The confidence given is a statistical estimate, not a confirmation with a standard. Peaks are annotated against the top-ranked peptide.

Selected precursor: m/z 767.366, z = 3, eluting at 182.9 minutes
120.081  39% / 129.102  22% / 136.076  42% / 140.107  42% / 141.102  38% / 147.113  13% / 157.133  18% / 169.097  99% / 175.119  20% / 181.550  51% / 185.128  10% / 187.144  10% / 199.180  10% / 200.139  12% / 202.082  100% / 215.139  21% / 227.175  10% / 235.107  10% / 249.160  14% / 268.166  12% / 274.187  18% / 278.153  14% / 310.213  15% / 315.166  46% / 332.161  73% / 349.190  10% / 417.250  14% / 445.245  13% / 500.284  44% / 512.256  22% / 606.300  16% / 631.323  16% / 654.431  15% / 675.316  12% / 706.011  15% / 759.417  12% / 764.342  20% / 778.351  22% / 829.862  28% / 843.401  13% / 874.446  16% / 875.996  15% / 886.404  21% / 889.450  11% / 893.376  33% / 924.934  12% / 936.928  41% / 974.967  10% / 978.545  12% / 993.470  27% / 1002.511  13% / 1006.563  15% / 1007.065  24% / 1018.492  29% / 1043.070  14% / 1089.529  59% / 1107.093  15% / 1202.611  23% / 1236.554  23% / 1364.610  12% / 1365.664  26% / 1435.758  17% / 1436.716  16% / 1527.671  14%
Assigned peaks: y1 +R = 175.119, y2 +V = 274.187, y4 +PE = 500.284, y5 +M = 631.323, y6 +K = 759.417, y7 +D = 874.446, y8 +Q = 1002.511, y10 +CM = 1236.554, y11 +Q = 1364.610, y12 +Y = 1527.671, y12 2+ = 764.342, y13 2+ +M = 829.862, y14 2+ +L = 886.404, y15 2+ +T = 936.928, y16 2+ +L = 993.470, b2 +SN = 202.082, b3 +I = 315.166, imm. Y = 136.076
Sequences that fit:
- SNILTLMYQCMQDKMPEVR | almost certain
Mods: none
Elemental formula: C97H162N26O30S4
Calculated mass: 2299.0833 Da
Measured neutral mass: 2299.076 Da
Order taken from the database: S1-N2, C10-M11, P16-E17

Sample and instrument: Species listed for the study: Escherichia coli and Homo sapiens. The sample: strain: A549; material: cells; treatment: no fixation; dose: 1 mM labeling reagent; time: 30 min labeling; medium: Ham's F-12K with 10% FBS. Proteins were proteolysed with trypsin. Mass spectrometer Orbitrap Eclipse, fragmentation HCD.